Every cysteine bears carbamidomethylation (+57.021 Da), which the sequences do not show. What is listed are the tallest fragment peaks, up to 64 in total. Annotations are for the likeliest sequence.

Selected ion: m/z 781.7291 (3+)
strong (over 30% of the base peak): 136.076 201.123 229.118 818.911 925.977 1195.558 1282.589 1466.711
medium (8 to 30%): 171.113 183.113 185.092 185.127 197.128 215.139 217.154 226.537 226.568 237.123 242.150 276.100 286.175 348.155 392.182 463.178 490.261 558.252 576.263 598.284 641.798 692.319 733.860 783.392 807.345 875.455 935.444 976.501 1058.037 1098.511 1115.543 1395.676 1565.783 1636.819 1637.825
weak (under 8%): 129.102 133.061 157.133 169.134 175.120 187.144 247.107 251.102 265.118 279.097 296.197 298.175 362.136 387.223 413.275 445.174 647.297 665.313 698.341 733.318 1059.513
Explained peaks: 175.120 y(1) +R, 490.261 y(4) +EVS, 692.319 y(6) +SD, 807.345 y(7) +D, 935.444 y(8) +K, 1098.511 y(9) +Y, 1195.558 y(10) +P, 598.284 y(10)^2, 1282.589 y(11) +S, 641.798 y(11)^2, 1395.676 y(12) +L, 698.341 y(12)^2, 1466.711 y(13) +A, 733.860 y(13)^2, 1565.783 y(14) +V, 783.392 y(14)^2, 1636.819 y(15) +A, 818.911 y(15)^2, 875.455 y(16)^2 +L, 925.977 y(17)^2 +T, 976.501 y(18)^2 +T, 1058.037 y(19)^2 +Y, 1115.543 y(20)^2 +D, 229.118 b(2) +ID, 392.182 b(3) +Y, 237.123 y(4)-NH3^2, 576.263 b(5)-H2O, 201.123 a(2), 157.133 int. LA-CO, 171.113 int. AV, 185.092 int. SP, 185.127 int. LA, 187.144 int. TL-CO, 197.128 int. TL-H2O, 215.139 int. TL, 242.150 int. AVA, 247.107 int. YT-H2O, 251.102 int. DY-CO, 265.118 int. YT, 279.097 int. DY, 286.175 int. TLA, 298.175 int. LSP, 348.155 int. SPY, 387.223 int. TTLA, 136.076 imm. Y, 1637.825 y(15)+i
Possible sequences: {"IDYTTLAVALSPYKDSDEVSR": "99%"}
PTMs: none; Chemical formula: C103H163N25O37; Calculated monoisotopic mass: 2342.1642 Da; Share of listed intensity explained: 85%; From protein: ABC transporter permease (CBS1_04830, A0ABX5QRX3); Residues the ladder does not order: S16-D17, E18-S20

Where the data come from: The sample was sourced from Fervidobacterium changbaicum. Conditions of this sample: strain: CBS-1; genome: CP026721. Proteins were digested with trypsin. Instrument of acquisition: Orbitrap Exploris 480.